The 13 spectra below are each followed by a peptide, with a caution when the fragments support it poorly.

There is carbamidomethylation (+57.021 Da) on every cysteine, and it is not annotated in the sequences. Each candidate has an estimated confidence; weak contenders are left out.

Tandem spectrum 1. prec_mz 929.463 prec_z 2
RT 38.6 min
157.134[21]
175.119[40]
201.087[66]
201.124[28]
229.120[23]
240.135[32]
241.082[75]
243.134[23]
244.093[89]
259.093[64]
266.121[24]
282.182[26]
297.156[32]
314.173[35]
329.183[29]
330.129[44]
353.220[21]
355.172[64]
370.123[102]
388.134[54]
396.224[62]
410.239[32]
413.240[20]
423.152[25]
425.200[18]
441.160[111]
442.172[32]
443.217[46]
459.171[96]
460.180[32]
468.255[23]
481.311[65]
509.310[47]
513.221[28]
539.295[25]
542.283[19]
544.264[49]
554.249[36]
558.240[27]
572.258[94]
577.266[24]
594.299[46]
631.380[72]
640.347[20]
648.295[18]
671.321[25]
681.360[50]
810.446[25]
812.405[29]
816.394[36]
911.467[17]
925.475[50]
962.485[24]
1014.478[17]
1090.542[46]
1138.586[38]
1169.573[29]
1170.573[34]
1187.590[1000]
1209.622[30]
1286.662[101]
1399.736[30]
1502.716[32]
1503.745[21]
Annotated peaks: 175.119 is y1 | 201.087 is internal EA | 241.082 is b2-H2O | 243.134 is internal LE | 259.093 is b2 | 314.173 is internal EAL | 330.129 is internal EEA | 370.123 is b3-H2O | 388.134 is b3 | 413.240 is internal EALV | 441.160 is b4-H2O | 443.217 is internal EEAL | 459.171 is b4 | 544.264 is a5 | 554.249 is b5-H2O | 572.258 is b5 | 594.299 is y11 2+ | 631.380 is y5 | 671.321 is b6 | 962.485 is y8 | 1090.542 is y10 | 1169.573 is y11-H2O | 1170.573 is y11-NH3 | 1187.590 is y11 | 1286.662 is y12 | 1399.736 is y13
Best candidate: EEEALVPGASEDTLLER
Certainty: very strong, 99%

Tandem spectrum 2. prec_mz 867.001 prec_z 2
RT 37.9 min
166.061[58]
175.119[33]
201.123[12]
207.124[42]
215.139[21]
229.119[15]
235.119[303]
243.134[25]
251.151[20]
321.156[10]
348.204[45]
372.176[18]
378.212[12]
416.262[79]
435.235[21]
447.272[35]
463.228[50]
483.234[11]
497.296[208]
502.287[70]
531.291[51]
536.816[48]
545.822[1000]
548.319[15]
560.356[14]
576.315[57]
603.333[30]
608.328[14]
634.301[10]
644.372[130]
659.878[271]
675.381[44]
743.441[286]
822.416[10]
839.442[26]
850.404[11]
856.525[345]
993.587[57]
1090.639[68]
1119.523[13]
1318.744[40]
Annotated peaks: 175.119 is y1 | 201.123 is internal LD-CO | 207.124 is internal PH-CO | 229.119 is internal LD | 235.119 is internal PH | 251.151 is internal HL | 348.204 is internal PHL | 416.262 is y3 | 447.272 is internal PHLV | 463.228 is internal LDPH | 497.296 is y8 2+ | 531.291 is y4 | 536.816 is y9-H2O 2+ | 545.822 is y9 2+ | 560.356 is internal PHLVL | 603.333 is y10 2+ | 644.372 is y5 | 659.878 is y11 2+ | 675.381 is internal PHLVLD | 743.441 is y6 | 856.525 is y7 | 993.587 is y8 | 1090.639 is y9 | 1318.744 is y11
Best candidate: RAGKLDPHLVLDQLR selected as M+2
Certainty: strong, 90%

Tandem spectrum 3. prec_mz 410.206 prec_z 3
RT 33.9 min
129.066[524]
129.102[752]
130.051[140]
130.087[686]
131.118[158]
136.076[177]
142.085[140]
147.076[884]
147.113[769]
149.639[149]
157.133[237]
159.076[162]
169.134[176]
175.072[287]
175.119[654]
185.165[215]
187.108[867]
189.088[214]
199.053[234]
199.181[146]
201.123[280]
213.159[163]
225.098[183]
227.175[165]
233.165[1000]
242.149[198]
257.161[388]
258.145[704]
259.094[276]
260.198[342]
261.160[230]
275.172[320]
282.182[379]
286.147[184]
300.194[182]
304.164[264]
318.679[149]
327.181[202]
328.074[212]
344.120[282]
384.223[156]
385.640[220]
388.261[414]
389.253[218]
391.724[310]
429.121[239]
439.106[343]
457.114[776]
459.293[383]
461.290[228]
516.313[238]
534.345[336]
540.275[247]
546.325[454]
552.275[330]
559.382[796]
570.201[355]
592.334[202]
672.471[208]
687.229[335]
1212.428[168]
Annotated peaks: 129.102 is y1-H2O | 130.087 is y1-NH3 | 147.076 is a2 | 147.113 is y1 | 175.072 is b2 | 257.161 is y2-H2O | 258.145 is y2-NH3 | 275.172 is y2 | 328.074 is b3 | 388.261 is y3 | 429.121 is a4 | 439.106 is b4-H2O | 457.114 is b4 | 459.293 is y4 | 546.325 is y5 | 570.201 is b5
Best candidate: SSEELLSALQK, carrying an aluminium ion in place of three protons (+23.958 Da) at an undetermined site
Certainty: strong, 90%

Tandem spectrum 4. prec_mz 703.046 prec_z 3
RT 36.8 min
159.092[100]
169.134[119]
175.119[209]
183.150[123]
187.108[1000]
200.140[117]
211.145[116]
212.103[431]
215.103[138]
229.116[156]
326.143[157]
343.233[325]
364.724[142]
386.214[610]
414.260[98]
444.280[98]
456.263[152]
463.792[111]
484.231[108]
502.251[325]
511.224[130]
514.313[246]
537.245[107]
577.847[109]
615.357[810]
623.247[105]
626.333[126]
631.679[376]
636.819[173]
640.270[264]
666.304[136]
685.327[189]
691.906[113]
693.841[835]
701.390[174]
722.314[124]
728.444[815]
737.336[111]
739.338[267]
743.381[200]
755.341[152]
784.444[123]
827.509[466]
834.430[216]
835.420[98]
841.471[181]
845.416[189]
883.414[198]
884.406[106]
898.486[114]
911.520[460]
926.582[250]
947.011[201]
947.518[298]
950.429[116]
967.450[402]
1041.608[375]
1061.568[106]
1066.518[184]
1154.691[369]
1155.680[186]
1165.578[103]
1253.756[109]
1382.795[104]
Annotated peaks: 175.119 is y1 | 187.108 is a2 | 212.103 is internal PN | 215.103 is b2 | 229.116 is internal EV | 343.233 is internal ITK | 364.724 is y6 2+ | 386.214 is y3 | 414.260 is y7 2+ | 463.792 is y8 2+ | 511.224 is internal PNNGQ | 514.313 is y4 | 577.847 is y10 2+ | 615.357 is y5 | 631.679 is y17 3+ | 640.270 is internal PNNGQE | 691.906 is y12 2+ | 728.444 is y6 | 784.444 is y14 2+ | 827.509 is y7 | 841.471 is y15 2+ | 898.486 is y16 2+ | 926.582 is y8 | 947.011 is y17 2+ | 947.518 is y17 2+ M+1 | 1041.608 is y9 | 1066.518 is b10 | 1154.691 is y10 | 1253.756 is y11 | 1382.795 is y12
Best candidate: DVPNNGQEVLDVVITKPNR
Certainty: very strong, 99%

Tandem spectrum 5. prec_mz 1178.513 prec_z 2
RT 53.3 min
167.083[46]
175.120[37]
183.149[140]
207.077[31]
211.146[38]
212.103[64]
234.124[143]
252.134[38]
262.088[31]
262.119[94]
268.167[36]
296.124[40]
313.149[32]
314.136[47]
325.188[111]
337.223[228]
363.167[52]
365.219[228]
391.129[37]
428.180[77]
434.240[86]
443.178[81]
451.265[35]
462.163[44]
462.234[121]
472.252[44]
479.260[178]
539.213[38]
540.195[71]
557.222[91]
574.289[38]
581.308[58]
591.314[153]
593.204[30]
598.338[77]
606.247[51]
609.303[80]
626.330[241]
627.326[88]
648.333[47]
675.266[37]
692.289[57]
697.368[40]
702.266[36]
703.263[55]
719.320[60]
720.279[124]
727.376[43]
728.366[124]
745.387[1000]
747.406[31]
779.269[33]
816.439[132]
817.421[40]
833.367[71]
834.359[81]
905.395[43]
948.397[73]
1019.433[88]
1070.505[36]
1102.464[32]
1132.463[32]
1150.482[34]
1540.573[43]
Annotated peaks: 183.149 is internal PI-CO | 211.146 is internal PI | 212.103 is b2 | 234.124 is internal NF-CO | 252.134 is internal PGP | 262.088 is internal M[Oxidation]N | 262.119 is internal NF | 268.167 is internal GPI | 296.124 is b3-NH3 | 313.149 is b3 | 314.136 is internal PTD | 325.188 is internal PIN | 363.167 is y3-H2O | 365.219 is internal PGPI | 391.129 is internal M[Oxidation]NE | 428.180 is b4 | 443.178 is internal PTDE | 462.163 is internal M[Oxidation]NEA | 479.260 is internal PGPIN | 539.213 is b5-H2O | 540.195 is b5-NH3 | 557.222 is b5 | 574.289 is y5-NH3 | 591.314 is y5 | 626.330 is internal PGPINF | 648.333 is y6 | 692.289 is a6 | 702.266 is b6-H2O | 703.263 is b6-NH3 | 719.320 is internal PTDEYL | 720.279 is b6 | 727.376 is y7-H2O | 728.366 is y7-NH3 | 745.387 is y7 | 816.439 is y8 | 833.367 is b7 | 948.397 is b8 | 1019.433 is b9 | 1132.463 is b10-H2O | 1150.482 is b10 | 1540.573 is b13
Best candidate: NPTDEYLDAMM[Oxidation]NEAPGPINFT
Certainty: strong, 95%

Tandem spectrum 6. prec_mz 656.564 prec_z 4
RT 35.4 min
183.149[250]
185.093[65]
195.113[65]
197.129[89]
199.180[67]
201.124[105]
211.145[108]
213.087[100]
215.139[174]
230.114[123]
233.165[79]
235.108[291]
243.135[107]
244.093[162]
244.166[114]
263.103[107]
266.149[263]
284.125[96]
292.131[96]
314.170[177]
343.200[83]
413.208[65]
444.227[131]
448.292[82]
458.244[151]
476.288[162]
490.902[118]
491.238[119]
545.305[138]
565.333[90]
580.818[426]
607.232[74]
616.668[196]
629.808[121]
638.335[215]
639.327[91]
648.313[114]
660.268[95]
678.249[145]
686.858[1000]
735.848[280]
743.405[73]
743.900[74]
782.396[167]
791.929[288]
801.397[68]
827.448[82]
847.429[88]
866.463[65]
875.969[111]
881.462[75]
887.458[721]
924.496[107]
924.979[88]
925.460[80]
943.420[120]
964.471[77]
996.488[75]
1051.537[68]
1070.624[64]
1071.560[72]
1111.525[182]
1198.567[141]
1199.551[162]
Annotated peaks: 230.114 is internal ASA | 235.108 is a2 | 263.103 is b2 | 266.149 is internal APP | 284.125 is internal PDA | 476.288 is internal PPAPL | 490.902 is y13 3+ | 491.238 is y13 3+ M+1 | 545.305 is y10-H3PO4 2+ | 565.333 is y4 | 580.818 is y11-H3PO4 2+ | 607.232 is b5 | 629.808 is y11 2+ | 638.335 is y12-H3PO4 2+ | 660.268 is b6-H2O | 686.858 is y13-H3PO4 2+ | 735.848 is y13 2+ | 743.405 is y14-H3PO4 2+ | 743.900 is y14-H3PO4 2+ M+1 | 791.929 is y15-H3PO4 2+ | 827.448 is y16-H3PO4 2+ | 875.969 is y17-H3PO4 2+ | 924.496 is y18-H3PO4 2+ | 943.420 is b9
Best candidate: DFTNEAPPAPLPDASAS[Phospho]PLSPHRR
Certainty: weak, 50%
Alternatives: DFTNEAPPAPLPDASASPLS[Phospho]PHRR (very weak, 30%); DFTNEAPPAPLPDAS[Phospho]ASPLSPHRR (very weak, 15%)
Localization is not certain.

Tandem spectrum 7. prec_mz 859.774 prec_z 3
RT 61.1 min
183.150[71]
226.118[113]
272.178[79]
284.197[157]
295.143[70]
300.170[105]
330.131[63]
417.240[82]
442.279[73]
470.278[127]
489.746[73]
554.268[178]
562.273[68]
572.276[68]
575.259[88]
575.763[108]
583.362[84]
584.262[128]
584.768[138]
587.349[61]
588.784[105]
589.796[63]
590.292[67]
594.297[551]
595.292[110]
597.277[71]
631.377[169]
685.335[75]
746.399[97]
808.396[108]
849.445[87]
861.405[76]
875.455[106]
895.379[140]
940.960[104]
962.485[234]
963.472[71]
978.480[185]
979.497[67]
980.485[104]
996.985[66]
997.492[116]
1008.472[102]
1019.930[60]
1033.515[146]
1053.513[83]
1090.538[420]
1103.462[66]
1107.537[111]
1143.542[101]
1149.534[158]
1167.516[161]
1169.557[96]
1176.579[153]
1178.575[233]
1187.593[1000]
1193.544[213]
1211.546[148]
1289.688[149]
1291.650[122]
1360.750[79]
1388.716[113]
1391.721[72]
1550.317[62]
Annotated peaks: 226.118 is internal PGA | 272.178 is internal LW-CO | 284.197 is b3 | 300.170 is internal LW | 330.131 is internal EEA | 417.240 is y3 | 442.279 is a4 | 470.278 is b4 | 583.362 is b5 | 594.297 is y11 2+ | 631.377 is y5 | 746.399 is y6 | 849.445 is b7 | 875.455 is y7 | 962.485 is y8 | 978.480 is b8 | 1033.515 is y9 | 1090.538 is y10 | 1107.537 is b9 | 1169.557 is y11-H2O | 1178.575 is b10 | 1187.593 is y11 | 1291.650 is b11
Best candidate: GLLWLLEEEALVPGASEDTLLER plus an aluminium ion in place of three protons (+23.958 Da), site not determined
Certainty: strong, 90%

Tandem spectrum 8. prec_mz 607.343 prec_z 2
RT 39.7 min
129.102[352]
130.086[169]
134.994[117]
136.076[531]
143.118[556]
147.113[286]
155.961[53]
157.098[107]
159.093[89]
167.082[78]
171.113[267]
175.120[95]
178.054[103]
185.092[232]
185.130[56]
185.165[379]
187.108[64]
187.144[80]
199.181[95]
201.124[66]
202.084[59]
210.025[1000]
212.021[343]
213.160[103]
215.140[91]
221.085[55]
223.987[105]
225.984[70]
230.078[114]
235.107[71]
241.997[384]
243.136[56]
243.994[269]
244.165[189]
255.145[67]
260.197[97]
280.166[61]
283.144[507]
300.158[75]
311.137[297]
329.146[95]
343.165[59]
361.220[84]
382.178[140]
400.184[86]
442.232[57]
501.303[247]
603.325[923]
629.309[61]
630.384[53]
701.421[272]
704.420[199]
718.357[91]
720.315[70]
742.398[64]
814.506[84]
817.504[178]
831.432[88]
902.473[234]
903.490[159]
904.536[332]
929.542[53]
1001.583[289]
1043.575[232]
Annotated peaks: 129.102 is y1-H2O | 130.086 is y1-NH3 | 143.118 is a2 | 147.113 is y1 | 171.113 is b2 | 260.197 is y2 | 400.184 is b4 | 630.384 is y5 | 701.421 is y6 | 814.506 is y7 | 1043.575 is y9
Best candidate: AVNDIAEQLLK
Certainty: very strong, 99%

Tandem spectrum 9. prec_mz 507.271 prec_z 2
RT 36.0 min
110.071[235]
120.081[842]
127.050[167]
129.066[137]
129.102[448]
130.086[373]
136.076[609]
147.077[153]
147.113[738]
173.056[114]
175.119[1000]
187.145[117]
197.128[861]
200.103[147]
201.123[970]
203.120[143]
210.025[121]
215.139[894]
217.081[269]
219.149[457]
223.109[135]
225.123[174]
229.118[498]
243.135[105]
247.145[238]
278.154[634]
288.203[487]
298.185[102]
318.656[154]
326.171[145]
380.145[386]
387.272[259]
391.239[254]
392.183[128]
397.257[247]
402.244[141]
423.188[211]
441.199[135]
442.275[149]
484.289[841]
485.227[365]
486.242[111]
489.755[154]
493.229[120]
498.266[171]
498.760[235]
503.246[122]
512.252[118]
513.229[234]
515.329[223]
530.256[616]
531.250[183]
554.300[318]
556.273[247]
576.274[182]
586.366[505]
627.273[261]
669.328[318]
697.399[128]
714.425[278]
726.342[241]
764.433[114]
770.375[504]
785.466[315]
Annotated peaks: 120.081 is F immonium | 175.119 is y1 | 219.149 is a2 | 247.145 is b2 | 288.203 is y2 | 318.656 is y5-H2O 2+ | 387.272 is y3 | 484.289 is y4-NH3 | 498.266 is prec-H2O 2+ | 498.760 is prec-NH3 2+ | 513.229 is b4 | 627.273 is b5 | 726.342 is b6
Best candidate: VFLENVIR, carrying an aluminium ion in place of three protons (+23.958 Da) at an undetermined site
Certainty: strong, 90%

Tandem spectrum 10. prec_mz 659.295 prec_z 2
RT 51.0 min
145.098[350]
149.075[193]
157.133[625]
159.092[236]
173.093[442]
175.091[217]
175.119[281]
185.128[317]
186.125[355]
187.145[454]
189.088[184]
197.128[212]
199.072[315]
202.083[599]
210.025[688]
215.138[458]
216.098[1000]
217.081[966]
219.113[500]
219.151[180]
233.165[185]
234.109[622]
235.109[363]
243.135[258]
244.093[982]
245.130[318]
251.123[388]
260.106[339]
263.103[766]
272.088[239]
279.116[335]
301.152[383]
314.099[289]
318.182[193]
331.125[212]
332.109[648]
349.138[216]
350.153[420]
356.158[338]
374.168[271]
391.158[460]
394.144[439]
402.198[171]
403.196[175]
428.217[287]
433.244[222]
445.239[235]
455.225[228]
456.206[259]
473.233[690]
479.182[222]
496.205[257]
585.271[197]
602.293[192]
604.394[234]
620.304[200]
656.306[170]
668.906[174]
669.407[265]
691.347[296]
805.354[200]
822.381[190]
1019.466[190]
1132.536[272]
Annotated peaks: 145.098 is a2 | 173.093 is b2 | 216.098 is y2-H2O | 217.081 is y2-NH3 | 234.109 is y2 | 301.152 is internal SNV | 318.182 is internal VFA | 331.125 is y3-H2O | 332.109 is y3-NH3 | 349.138 is y3 | 350.153 is internal FAM | 356.158 is b4-H2O | 374.168 is b4 | 394.144 is internal MFD | 402.198 is internal TSNV | 445.239 is a5 | 455.225 is b5-H2O | 456.206 is b5-NH3 | 473.233 is b5 | 479.182 is y4-NH3 | 496.205 is y4 | 602.293 is b6-H2O | 620.304 is b6 | 691.347 is b7 | 805.354 is b8-NH3 | 822.381 is b8
Best candidate: ATSNVFAMFDQS
Certainty: very strong, 99%

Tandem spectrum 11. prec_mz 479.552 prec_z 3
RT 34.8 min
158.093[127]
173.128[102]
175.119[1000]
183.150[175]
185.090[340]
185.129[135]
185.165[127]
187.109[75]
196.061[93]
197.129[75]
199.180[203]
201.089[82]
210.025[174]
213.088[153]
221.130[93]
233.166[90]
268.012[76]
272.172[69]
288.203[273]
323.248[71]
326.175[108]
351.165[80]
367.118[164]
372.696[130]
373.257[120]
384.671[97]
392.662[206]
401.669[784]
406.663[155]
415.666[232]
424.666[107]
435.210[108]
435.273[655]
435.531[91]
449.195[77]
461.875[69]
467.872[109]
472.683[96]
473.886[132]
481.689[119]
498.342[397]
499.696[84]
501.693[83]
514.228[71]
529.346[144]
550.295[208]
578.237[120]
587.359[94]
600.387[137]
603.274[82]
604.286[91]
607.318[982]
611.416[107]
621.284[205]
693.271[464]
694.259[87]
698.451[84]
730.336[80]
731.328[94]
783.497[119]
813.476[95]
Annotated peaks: 158.093 is y1-NH3 | 175.119 is y1 | 185.090 is a2 | 213.088 is b2 | 288.203 is y2 | 326.175 is b3 | 372.696 is y6 2+ | 406.663 is b7-H2O 2+ | 415.666 is b7 2+ | 435.273 is y3 | 499.696 is y8 2+ | 501.693 is b9 2+ | 550.295 is y4 | 578.237 is b5 | 607.318 is y5 | 693.271 is b6
Best candidate: DPLLDDHGDFIR plus an aluminium ion in place of three protons (+23.958 Da), site not determined
Certainty: strong, 90%

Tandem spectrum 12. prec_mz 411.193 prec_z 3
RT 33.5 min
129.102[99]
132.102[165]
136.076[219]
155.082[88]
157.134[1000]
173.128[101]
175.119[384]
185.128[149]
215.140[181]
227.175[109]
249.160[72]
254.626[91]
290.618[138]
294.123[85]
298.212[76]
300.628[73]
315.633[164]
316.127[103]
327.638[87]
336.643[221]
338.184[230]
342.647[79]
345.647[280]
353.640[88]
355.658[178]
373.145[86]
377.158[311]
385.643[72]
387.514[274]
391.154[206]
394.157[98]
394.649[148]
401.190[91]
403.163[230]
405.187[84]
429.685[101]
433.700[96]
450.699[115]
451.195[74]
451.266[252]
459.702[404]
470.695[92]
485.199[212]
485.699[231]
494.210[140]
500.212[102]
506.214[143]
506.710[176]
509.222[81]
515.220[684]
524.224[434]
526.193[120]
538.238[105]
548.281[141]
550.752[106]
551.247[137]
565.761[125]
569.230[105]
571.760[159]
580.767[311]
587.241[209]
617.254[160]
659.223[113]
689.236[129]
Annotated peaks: 136.076 is Y immonium | 157.134 is a2 | 175.119 is y1 | 185.128 is b2 | 338.184 is y2 | 387.514 is y9 3+ | 394.157 is y6-H2O 2+ | 394.649 is y6-NH3 2+ | 403.163 is y6 2+ | 405.187 is prec-H2O 3+ | 450.699 is y7-H2O 2+ | 451.195 is y7-NH3 2+ | 451.266 is y3 | 459.702 is y7 2+ | 515.220 is y8-H2O 2+ | 524.224 is y8 2+ | 548.281 is y4-NH3 | 571.760 is y9-H2O 2+ | 580.767 is y9 2+
Best candidate: ALELDSNLYR + a calcium ion in place of two protons (+37.947 Da) (site open)
Certainty: strong, 90%

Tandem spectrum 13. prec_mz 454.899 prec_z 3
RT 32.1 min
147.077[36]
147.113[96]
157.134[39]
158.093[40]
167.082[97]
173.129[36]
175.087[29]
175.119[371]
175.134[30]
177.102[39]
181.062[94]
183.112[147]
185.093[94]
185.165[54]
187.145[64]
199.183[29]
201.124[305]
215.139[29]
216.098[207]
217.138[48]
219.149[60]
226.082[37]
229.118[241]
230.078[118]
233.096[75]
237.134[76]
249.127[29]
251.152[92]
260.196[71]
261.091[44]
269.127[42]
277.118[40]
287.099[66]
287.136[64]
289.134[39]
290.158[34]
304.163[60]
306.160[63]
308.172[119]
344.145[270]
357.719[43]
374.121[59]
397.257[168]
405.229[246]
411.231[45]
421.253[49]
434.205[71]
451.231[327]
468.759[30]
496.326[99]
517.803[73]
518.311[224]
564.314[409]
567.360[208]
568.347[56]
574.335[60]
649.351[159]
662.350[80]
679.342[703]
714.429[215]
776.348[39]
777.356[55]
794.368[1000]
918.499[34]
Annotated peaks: 147.113 is y1 | 216.098 is b2 | 260.196 is y2 | 357.719 is y6 2+ | 397.257 is y3 | 496.326 is y4 | 567.360 is y5 | 714.429 is y6
Best candidate: SQNDGFFAVHLK
Certainty: strong, 90%

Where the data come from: Organism: Homo sapiens. Sample conditions: strain: HEK293T; material: cells; genotype: overexpression of GFP-USF2; treatment: GFP-Trap pull-down (bait GFP-USF2); extract: GFP-Trap eluate. Protease used: trypsin. How were the spectra acquired? On Orbitrap Exploris 240, using HCD.